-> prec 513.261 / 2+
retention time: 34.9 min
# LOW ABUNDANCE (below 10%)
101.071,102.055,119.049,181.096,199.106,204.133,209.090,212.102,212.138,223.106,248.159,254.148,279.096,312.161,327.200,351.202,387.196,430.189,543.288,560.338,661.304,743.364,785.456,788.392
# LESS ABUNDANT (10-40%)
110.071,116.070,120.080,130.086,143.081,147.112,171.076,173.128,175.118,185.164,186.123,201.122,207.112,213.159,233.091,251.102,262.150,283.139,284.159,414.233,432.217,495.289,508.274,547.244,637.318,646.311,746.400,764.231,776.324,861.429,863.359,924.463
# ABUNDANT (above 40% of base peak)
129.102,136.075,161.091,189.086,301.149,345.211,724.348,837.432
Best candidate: TSLSEYPTK, 0.99
PTMs: none
Calculated monoisotopic mass: 1024.5077 Da
Backbone bonds with an ion: 8 of 8
Protein: DNA gyrase subunit A (gyrA, Q9KSJ8)
Location: 780-788
Organism: Vibrio cholerae
Order not shown by the fragments: none
Ion assignments:
147.112,y1 +K
248.159,y2 +T
345.211,y3 +P
508.274,y4 +Y
637.318,y5 +E
724.348,y6 +S
837.432,y7 +L
924.463,y8 +S
189.086,b2 +TS
129.102,y1-H2O
130.086,y1-NH3
327.200,y3-H2O
171.076,b2-H2O
284.159,b3-H2O
161.091,a2
173.128,internal-SL-CO
181.096,internal-PT-H2O
199.106,internal-PT
201.122,internal-SL
102.055,imm. E
136.075,imm. Y

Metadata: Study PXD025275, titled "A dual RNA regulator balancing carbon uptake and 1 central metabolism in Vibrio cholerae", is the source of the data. The sample material stems from Vibrio cholerae O1 biovar El Tor str. N16961. For digestion, trypsin was used. Recorded with HCD fragmentation (instrument: Q Exactive Plus).